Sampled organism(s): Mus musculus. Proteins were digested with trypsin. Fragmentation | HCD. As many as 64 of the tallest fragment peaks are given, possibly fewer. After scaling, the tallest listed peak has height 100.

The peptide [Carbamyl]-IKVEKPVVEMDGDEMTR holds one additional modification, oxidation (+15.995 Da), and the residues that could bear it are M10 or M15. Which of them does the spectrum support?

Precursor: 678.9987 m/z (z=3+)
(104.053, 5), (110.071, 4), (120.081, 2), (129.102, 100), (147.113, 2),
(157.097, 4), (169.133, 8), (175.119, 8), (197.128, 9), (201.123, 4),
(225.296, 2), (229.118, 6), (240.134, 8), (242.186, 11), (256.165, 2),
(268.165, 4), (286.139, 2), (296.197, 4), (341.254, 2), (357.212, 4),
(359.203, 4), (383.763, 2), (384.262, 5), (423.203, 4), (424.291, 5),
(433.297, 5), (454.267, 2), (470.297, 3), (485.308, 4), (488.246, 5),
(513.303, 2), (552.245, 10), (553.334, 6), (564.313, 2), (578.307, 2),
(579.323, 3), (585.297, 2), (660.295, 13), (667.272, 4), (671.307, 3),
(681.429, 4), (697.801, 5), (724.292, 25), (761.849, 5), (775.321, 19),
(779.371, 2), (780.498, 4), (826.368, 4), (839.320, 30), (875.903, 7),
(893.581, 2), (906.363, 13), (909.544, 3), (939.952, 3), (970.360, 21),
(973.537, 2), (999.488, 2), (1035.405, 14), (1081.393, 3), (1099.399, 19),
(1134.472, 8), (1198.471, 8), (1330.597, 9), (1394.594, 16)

The answer is M15, corresponding to [Carbamyl]-IKVEKPVVEMDGDEM[Oxidation]TR. y4 at 552.245, y6 at 724.292 and y7 at 839.320: consistent with M15, not with M10.

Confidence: 90%
Marked peaks: {"175.12": "y1", "423.20": "y3", "552.25": "y4", "667.27": "y5", "724.29": "y6", "839.32": "y7", "970.36": "y8", "1099.40": "y9", "1198.47": "y10", "1394.59": "y12", "697.80": "y12++", "761.85": "y13++", "826.37": "y14++", "875.90": "y15++", "939.95": "y16++", "157.10": "b1", "384.26": "b3", "513.30": "b4", "359.20": "y3-CH4SO", "488.25": "y4-CH4SO", "660.30": "y6-CH4SO", "775.32": "y7-CH4SO", "906.36": "y8-CH4SO", "1035.41": "y9-CH4SO", "1081.39": "y9-H2O", "1134.47": "y10-CH4SO", "1330.60": "y12-CH4SO", "268.17": "b2-NH3", "129.10": "a1", "485.31": "a4", "169.13": "int PV-CO", "197.13": "int PV", "201.12": "int VE-CO", "229.12": "int VE", "296.20": "int PVV", "357.21": "int KVE", "424.29": "int KPVV", "454.27": "int VEKP", "671.31": "int PVVEMD", "104.05": "imm. M"}